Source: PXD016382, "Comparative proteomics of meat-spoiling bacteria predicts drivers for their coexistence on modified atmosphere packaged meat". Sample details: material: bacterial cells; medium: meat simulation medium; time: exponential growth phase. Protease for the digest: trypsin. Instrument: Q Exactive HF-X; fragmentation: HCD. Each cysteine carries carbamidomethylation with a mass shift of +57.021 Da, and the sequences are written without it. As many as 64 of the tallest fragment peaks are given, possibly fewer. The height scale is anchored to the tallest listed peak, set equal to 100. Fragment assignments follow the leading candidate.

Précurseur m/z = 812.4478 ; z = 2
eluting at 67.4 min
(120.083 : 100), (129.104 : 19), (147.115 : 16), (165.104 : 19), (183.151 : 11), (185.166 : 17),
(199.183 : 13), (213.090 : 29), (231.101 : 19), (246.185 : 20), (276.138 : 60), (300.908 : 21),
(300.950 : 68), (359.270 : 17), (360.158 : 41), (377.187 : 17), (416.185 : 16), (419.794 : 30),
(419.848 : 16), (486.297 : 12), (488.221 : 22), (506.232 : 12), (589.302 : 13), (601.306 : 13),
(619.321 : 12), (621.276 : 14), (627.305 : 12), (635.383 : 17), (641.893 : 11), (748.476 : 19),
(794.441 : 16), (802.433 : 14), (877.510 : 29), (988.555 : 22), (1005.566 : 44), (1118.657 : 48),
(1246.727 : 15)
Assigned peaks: 147.115 = y(1) +K, 246.185 = y(2) +V, 359.270 = y(3) +I, 635.383 = y(5) +FE, 748.476 = y(6) +L, 877.510 = y(7) +E, 1005.566 = y(8) +Q, 1118.657 = y(9) +L, 1246.727 = y(10) +Q, 231.101 = b(2) +ET, 506.232 = b(4) +FQ, 619.321 = b(5) +L, 129.104 = y(1)-H2O, 988.555 = y(8)-NH3, 213.090 = b(2)-H2O, 360.158 = b(3)-H2O, 488.221 = b(4)-H2O, 601.306 = b(5)-H2O, 276.138 = int FQ, 377.187 = int TFQ, 120.083 = Imm-F
Assignment: ETFQLQELFEIVK
Confidence: 99%
Close rivals: none
Neutral mass: 1622.881 Da
Stretches of unproven order: E1-T2, F9-E10